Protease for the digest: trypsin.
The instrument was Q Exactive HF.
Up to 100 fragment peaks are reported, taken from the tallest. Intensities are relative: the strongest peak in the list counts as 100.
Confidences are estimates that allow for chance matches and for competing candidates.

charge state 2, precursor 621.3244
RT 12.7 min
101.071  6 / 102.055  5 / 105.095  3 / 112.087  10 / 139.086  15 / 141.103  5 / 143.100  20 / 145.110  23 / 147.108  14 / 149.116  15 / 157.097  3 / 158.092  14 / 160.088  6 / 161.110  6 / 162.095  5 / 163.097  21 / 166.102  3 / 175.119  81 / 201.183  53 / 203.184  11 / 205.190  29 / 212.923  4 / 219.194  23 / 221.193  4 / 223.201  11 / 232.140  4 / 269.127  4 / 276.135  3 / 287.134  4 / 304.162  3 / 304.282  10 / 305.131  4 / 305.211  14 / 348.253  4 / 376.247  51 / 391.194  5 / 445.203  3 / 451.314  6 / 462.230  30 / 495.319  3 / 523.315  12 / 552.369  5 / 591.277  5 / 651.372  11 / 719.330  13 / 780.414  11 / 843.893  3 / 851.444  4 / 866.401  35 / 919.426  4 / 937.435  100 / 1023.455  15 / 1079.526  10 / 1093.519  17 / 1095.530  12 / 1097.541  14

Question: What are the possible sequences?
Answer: [iTRAQ8plex]-AFQEASER, 0.99

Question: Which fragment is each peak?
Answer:
ion	m/z
y1	175.119
y2	304.162
y3	391.194
y4	462.230
y5	591.277
y6	719.330
y7	866.401
b1	376.247
b2	523.315
b3	651.372
b4	780.414
b5	851.444
y1-NH3	158.092
y2-NH3	287.134
y4-NH3	445.203
a1	348.253
a2	495.319
imm. Q	101.071
imm. E	102.055
imm. R-NH3	112.087
tag ion	305.211

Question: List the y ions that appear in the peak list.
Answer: y1, y2, y3, y4, y5, y6 and y7.

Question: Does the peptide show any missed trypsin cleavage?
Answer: No, none.